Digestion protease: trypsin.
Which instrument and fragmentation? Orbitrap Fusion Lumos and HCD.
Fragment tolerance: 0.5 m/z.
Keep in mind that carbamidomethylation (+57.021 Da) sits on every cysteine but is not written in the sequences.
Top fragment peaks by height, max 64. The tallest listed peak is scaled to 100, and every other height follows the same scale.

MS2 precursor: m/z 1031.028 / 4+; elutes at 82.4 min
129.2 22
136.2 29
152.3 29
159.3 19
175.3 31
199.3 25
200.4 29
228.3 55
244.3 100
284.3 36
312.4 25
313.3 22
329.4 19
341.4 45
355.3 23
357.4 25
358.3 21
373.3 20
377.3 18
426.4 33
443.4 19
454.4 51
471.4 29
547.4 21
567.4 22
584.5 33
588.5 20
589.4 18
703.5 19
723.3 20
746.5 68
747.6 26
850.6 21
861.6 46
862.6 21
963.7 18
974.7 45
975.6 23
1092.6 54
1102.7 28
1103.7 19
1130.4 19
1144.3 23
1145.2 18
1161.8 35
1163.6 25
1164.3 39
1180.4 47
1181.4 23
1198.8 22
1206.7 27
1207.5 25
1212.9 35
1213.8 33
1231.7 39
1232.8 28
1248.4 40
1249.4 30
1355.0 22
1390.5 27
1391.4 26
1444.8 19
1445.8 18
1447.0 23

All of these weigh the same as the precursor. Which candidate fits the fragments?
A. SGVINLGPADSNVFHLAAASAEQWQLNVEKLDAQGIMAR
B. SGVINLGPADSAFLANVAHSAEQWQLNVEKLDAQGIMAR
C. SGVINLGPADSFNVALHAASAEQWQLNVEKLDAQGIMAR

Candidate B: SGVINLGPADSAFLANVAHSAEQWQLNVEKLDAQGIMAR. For the b and y ions, the match counts are 19 for A, 23 for B and 19 for C.

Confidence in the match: confident, 99%
Peak annotations:
159.3 immonium W
175.3 y1
228.3 y2-H2O
244.3 b3
357.4 b4
377.3 y3
443.4 a5
454.4 b5-NH3
471.4 b5
547.4 y5
567.4 b6-NH3
584.5 b6
746.5 y7
747.6 y7 iso1
861.6 y8
862.6 y8 iso1
974.7 y9
975.6 y9 iso1
1102.7 y10
1103.7 y10 iso1
1144.3 y20^2+
1180.4 y33^3+
1212.9 y21^2+
1231.7 y11
1232.8 y11 iso1
1248.4 y22^2+
1355.0 y24^2+
1390.5 y25^2+
1444.8 y13
1447.0 y26^2+